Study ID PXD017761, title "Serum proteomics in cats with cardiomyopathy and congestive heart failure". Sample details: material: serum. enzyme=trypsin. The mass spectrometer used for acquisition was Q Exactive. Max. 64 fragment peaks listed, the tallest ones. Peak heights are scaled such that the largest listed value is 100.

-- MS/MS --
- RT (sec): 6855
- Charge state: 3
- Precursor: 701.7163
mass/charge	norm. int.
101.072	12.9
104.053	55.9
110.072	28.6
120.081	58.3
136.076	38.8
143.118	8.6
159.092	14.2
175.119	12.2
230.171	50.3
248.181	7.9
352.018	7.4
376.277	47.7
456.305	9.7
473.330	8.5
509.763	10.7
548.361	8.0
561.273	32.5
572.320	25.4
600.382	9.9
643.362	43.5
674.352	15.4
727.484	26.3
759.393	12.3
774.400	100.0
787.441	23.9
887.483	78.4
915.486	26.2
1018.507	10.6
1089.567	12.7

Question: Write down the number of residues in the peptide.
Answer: Residues: 17.

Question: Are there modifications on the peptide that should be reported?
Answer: The answer is yes: a TMT 6/10/11-plex tag on the N-terminus.

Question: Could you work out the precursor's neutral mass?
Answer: Evaluating 3 × (m/z − 1.00728) gives 2102.127 Da.

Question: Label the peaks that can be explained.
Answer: 175.119 y1, 561.273 y5, 674.352 y6, 787.441 y7, 915.486 y8, 572.320 b3, 643.362 b4, 774.400 b5, 887.483 b6, 1018.507 b7, 1089.567 b8, 101.072 immonium Q, 104.053 immonium M, 230.171 cleaved tag

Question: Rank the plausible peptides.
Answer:
* (+229.16)-INDAMLMAVQLLSNANR	99%

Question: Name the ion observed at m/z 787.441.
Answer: The peak at m/z 787.441 is assigned to y7, which represents the last 7 residues (LLSNANR), charge 1+.

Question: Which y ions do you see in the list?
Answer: y1, y5, y6, y7 and y8.

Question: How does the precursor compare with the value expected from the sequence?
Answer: Calculation gives m/z 701.7132, hence an error of +4.3 ppm.